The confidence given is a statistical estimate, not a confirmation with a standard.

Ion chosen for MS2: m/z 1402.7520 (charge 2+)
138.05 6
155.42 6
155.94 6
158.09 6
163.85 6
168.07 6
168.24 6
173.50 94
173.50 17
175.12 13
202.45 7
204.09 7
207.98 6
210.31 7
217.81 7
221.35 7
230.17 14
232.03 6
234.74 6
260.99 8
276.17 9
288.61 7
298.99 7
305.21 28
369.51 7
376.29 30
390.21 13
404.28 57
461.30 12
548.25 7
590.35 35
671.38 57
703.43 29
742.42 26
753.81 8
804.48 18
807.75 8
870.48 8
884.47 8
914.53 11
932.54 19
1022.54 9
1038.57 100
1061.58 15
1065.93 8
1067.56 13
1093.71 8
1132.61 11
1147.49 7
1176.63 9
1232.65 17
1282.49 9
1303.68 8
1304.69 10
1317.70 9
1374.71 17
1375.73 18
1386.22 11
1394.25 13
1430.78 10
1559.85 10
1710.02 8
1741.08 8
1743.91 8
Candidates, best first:
- [TMTpro]-VGELTQEANALAAGHPAQAPAINTR (99%)
Mods: a TMTpro tag on the N-terminus; Chemical formula: C114[13C]7H199N35[15N]2O39; Monoisotopic mass: 2803.4901 Da; Error: -0.2 ppm; Intensity explained: 63%; Bonds covered: 19 of 24; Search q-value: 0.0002; Protein match: Spectrin beta chain, non-erythrocytic 2 (Sptbn2, Q9QWN8); Position in protein: 1015-1039; Protein's organism: Rattus norvegicus; Measured neutral mass: 2803.489 Da
Explained peaks:
138.05 6 none
155.42 6 none
155.94 6 none
158.09 6 y1-NH3
163.85 6 none
168.07 6 none
168.24 6 none
173.50 94 none
173.50 17 none
175.12 13 y1
202.45 7 none
204.09 7 none
207.98 6 none
210.31 7 none
217.81 7 none
221.35 7 none
230.17 14 none
232.03 6 none
234.74 6 none
260.99 8 none
276.17 9 y2
288.61 7 none
298.99 7 none
305.21 28 cleaved tag
369.51 7 none
376.29 30 a1
390.21 13 y3
404.28 57 b1
461.30 12 b2
548.25 7 none
590.35 35 b3
671.38 57 y6
703.43 29 b4
742.42 26 y7
753.81 8 none
804.48 18 b5
807.75 8 none
870.48 8 y8
884.47 8 none
914.53 11 b6-H2O
932.54 19 b6
1022.54 9 none
1038.57 100 y10
1061.58 15 b7
1065.93 8 none
1067.56 13 b19(2+)
1093.71 8 none
1132.61 11 b8
1147.49 7 none
1176.63 9 none
1232.65 17 y12
1282.49 9 none
1303.68 8 y13
1304.69 10 y13+i
1317.70 9 b10
1374.71 17 y14
1375.73 18 y14+i
1386.22 11 none
1394.25 13 precursor-NH3(2+)
1430.78 10 b11
1559.85 10 none
1710.02 8 none
1741.08 8 none
1743.91 8 y18

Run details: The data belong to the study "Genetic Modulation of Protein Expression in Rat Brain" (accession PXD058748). Material from Rattus norvegicus was analysed. Enzyme: trypsin. For these measurements the instrument was Orbitrap Fusion and fragmentation was done by HCD.